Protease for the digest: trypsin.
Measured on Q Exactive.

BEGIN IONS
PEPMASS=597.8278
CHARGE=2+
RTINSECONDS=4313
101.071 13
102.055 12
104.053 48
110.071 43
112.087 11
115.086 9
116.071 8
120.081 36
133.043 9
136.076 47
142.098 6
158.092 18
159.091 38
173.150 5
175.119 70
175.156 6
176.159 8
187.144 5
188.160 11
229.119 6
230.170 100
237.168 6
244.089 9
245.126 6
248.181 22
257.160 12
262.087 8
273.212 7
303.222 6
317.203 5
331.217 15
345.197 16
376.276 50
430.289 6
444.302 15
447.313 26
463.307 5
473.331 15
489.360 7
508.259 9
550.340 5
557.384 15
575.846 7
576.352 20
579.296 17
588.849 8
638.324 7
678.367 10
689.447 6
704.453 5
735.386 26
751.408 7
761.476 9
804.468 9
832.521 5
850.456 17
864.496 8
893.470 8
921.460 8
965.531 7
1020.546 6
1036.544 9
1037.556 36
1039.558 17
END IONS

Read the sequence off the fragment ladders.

The precursor appears at m/z 597.8278 with charge 2+; its neutral mass is 1193.641 Da.

b ladder, starting at 1.007 for a proton, read from the N-terminus:
b1 345.197: +344.190 = D with the terminal +229.16
b2 508.259: +163.062 = Y
b3 579.296: +71.037 = A
b4 678.367: +99.071 = V
b5 735.386: +57.019 = G
b6 921.460: +186.074 = W
From the last b ion up to MH+ less water: 255.18 = a gap consistent with R + V

Together the steps give [TMT6plex]-DYAVGW<255.18>, with each open stretch written as its mass.

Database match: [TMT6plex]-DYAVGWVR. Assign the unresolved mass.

- VR: calculated 255.170, observed 255.18
Peptide mass: 1193.640 Da (calculated).

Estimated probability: 0.99
Fragment ions:
| m/z | ion |
|---|---|
| 112.087 | imm(R-NH3) |
| 136.076 | imm(Y) |
| 158.092 | y1-NH3+ |
| 159.091 | imm(W) |
| 175.119 | y1+ |
| 230.170 | intact tag |
| 257.160 | y2-NH3+ |
| 317.203 | a1+ |
| 345.197 | b1+ |
| 508.259 | b2+ |
| 579.296 | b3+ |
| 678.367 | b4+ |
| 735.386 | b5+ |
| 850.456 | y7+ |
| 893.470 | a6+ |
| 921.460 | b6+ |